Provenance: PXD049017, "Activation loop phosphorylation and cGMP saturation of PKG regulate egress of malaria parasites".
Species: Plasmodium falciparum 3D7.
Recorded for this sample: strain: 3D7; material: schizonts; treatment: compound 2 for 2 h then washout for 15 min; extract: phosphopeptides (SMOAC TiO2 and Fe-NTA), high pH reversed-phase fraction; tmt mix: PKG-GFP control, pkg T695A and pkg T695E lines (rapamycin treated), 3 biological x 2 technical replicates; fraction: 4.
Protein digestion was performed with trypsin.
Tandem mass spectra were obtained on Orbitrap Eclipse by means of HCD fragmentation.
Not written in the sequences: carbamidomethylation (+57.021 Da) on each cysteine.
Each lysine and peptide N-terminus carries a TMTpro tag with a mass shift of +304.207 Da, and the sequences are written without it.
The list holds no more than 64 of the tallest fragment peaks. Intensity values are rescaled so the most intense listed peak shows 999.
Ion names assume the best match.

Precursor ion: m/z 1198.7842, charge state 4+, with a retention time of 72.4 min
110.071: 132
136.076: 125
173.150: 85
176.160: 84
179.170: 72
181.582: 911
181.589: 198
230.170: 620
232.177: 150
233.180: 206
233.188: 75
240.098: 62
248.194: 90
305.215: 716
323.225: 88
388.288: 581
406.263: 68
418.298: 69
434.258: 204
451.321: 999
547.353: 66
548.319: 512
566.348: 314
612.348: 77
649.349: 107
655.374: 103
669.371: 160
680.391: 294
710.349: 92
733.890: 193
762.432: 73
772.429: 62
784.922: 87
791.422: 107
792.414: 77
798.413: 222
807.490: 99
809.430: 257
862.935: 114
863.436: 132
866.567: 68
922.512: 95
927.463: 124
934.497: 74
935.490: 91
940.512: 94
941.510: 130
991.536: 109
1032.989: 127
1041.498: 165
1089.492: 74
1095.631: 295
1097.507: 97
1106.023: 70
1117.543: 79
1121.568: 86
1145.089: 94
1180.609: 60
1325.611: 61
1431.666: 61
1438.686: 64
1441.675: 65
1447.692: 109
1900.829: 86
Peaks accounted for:
451.321 y1+
566.348 y2+
680.391 y3+
809.430 y4+
922.512 y5+
434.258 b1+
866.567 b2+
1095.631 b4+
548.319 b4++
612.348 b5++
669.371 b6++
733.890 b7++
798.413 b8++
862.935 b9++
1041.498 b12++
1106.023 b13++
791.422 y4-H2O+
792.414 y4-NH3+
991.536 y6-H3PO4+
1032.989 b12-NH3++
1097.507 b13-NH3++
406.263 a1+
547.353 internal KN
305.215 tag ion
863.436 b9++ isotope
Hits:
1. EKNDQNEEEQNDEPT(ph)NKNS(ph)EEES(ph)IENDK (0.85)
Formula: C162[13C]28H306N43[15N]8O85P3
Bond coverage: 15 of 27
Source protein: Uncharacterized protein (PF3D7_0530000, Q8I3G7)
Residues: 70-97
Measured neutral mass: 4791.108 Da
Order not fixed by the main ion series: N3-D4, Q10-D12, P14-S23